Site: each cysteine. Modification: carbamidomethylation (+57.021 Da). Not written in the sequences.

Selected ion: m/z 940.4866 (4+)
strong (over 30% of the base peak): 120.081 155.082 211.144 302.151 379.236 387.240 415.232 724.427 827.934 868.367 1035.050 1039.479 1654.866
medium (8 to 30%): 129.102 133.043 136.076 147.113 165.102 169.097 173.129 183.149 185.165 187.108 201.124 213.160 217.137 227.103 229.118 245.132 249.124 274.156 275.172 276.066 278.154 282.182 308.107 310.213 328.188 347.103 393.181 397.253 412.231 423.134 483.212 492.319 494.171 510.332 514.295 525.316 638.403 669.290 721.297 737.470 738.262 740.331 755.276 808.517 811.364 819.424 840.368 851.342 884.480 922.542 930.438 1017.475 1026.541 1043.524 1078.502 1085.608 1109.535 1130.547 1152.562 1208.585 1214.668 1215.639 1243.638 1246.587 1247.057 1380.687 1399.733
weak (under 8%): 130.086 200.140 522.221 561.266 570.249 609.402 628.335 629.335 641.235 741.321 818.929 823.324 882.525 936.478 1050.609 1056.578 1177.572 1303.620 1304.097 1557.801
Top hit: FCDAFNIPIVSLVDVPGFLPGTGQEYNAVILHGAK - 99%
Theoretical neutral mass: 3757.9178 Da
Matched intensity: 66%
Bond coverage: 23 of 34
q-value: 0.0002
Measured neutral mass: 3757.917 Da
Fragment ions: 120.081 is imm F, 129.102 is y1-H2O, 130.086 is y1-NH3, 133.043 is imm C(cam), 136.076 is imm Y, 147.113 is y1, 155.082 is internal-PG, 169.097 is internal-VS-H2O, 183.149 is internal-IP-CO, 185.165 is internal-IV-CO, 187.108 is internal-VS, 200.140 is y2-H2O, 201.124 is y2-NH3, 211.144 is internal-IP, 213.160 is internal-IV, 275.172 is y3, 276.066 is internal-CD, 302.151 is internal-PGF, 308.107 is b2, 310.213 is internal-PIV, 328.188 is internal-LVD, 347.103 is internal-CDA, 412.231 is y4, 415.232 is internal-PGFL, 423.134 is b3, 494.171 is b4, 510.332 is internal-PIVSL, 525.316 is y5, 570.249 is internal-PGTGQE, 609.402 is internal-PIVSLV, 638.403 is y6, 641.235 is b5, 737.470 is y7, 738.262 is b6-NH3, 755.276 is b6, 808.517 is y8, 818.929 is y16-H2O++, 819.424 is y16-NH3++, 827.934 is y16++, 840.368 is a7, 851.342 is b7-NH3, 868.367 is b7, 884.480 is y17++, 922.542 is y9, 1026.541 is y20-NH3++, 1035.050 is y20++, 1078.502 is b9, 1085.608 is y10, 1177.572 is b10, 1214.668 is y11, 1246.587 is b11-H2O, 1399.733 is y13, 1557.801 is y15, 1654.866 is y16

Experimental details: Protein cleavage by trypsin. Fragmentation by HCD; spectra measured on Q Exactive HF.